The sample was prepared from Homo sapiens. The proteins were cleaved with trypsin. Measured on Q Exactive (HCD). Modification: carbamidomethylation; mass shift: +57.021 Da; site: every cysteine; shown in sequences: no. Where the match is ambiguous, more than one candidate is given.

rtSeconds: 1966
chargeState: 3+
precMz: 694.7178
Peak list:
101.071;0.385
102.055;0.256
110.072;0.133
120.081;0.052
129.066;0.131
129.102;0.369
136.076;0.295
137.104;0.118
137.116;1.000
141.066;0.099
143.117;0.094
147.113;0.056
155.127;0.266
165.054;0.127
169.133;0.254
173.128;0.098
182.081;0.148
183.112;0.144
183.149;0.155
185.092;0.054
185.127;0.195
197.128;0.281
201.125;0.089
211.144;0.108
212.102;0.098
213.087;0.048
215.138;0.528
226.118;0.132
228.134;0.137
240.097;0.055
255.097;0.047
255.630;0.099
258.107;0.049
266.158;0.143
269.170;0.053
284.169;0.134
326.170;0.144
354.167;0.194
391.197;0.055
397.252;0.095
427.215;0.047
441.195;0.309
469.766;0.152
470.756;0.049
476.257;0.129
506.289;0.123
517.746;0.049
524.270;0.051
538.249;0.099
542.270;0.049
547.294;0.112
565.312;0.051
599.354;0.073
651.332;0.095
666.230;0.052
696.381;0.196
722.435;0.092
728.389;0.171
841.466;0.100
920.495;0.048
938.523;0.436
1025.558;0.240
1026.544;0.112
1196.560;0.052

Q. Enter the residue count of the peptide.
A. 18 amino acid residues.

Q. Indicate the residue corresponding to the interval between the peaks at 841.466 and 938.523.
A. gap=97.057; residue=proline (P); residue mass=97.053

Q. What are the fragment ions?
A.
101.071 → imm(Q)
102.055 → a(1)
137.116 → y(1)-H2O
155.127 → y(1)
215.138 → a(2)
266.158 → y(2)-H2O
284.169 → y(2)
397.252 → y(3)
427.215 → SPLE internal
469.766 → y(8)++
470.756 → b(8)-H2O++
476.257 → b(4)-H2O
547.294 → b(5)-H2O
565.312 → b(5)
599.354 → y(5)
728.389 → y(6)
841.466 → y(7)
920.495 → y(16)++
938.523 → y(8)
1025.558 → y(9)

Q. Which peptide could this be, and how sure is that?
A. EIK[Label:13C(6)15N(2)]DAK[Label:13C(6)15N(2)]EQVSPLETTLEK[Label:13C(6)15N(2)]
Confidence: almost certain
Close rivals: none